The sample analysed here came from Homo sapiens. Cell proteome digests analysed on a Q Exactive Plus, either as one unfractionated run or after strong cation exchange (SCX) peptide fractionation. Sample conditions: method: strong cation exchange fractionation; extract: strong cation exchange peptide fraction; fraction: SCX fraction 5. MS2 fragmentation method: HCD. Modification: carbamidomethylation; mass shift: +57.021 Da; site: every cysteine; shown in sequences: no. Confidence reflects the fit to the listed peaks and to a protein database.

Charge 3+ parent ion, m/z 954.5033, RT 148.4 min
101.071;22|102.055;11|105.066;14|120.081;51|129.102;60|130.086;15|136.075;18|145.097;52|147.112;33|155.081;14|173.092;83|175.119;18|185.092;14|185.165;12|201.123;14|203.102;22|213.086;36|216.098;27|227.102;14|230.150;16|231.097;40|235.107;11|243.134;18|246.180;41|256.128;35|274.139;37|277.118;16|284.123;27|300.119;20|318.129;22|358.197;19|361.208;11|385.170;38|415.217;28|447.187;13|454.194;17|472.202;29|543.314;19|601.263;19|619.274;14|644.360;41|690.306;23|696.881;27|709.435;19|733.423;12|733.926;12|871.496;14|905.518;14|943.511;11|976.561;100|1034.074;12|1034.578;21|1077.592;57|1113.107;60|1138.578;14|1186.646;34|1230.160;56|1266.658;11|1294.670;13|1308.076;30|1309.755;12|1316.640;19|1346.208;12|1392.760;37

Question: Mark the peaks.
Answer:
m/z 358.197: y3 +PEI
m/z 415.217: y4 +G
m/z 543.314: y5 +K
m/z 644.360: y6 +T
m/z 943.511: y9 +ALD
m/z 733.423: y14²⁺
m/z 871.496: y16²⁺ +LY
m/z 976.561: y18²⁺ +PI
m/z 1034.074: y19²⁺ +D
m/z 1077.592: y20²⁺ +S
m/z 1113.107: y21²⁺ +A
m/z 1186.646: y22²⁺ +F
m/z 1230.160: y23²⁺ +S
m/z 1294.670: y24²⁺ +E
m/z 173.092: b2 +TA
m/z 274.139: b3 +T
m/z 243.134: y2-H2O
m/z 155.081: b2-H2O
m/z 256.128: b3-H2O
m/z 385.170: b4-H2O
m/z 472.202: b5-H2O
m/z 619.274: b6-H2O
m/z 690.306: b7-H2O
m/z 145.097: a2
m/z 185.092: int. DP-CO
m/z 203.102: int. TE-CO
m/z 213.086: int. DP
m/z 227.102: int. PE
m/z 230.150: int. TK
m/z 231.097: int. TE
m/z 235.107: int. SF
m/z 284.123: int. GPE
m/z 300.119: int. SDP
m/z 318.129: int. TES
m/z 102.055: imm. E
m/z 120.081: imm. F
m/z 136.075: imm. Y
m/z 733.926: y14²⁺+i
m/z 1034.578: y19²⁺+i

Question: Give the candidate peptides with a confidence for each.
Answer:
#1 TATESFASDPILYRPVAVALDTKGPEI: 0.99

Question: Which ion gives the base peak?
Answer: You are looking at y18²⁺ at m/z 976.561, which corresponds to the last 18 residues (PILYRPVAVALDTKGPEI), charge 2+.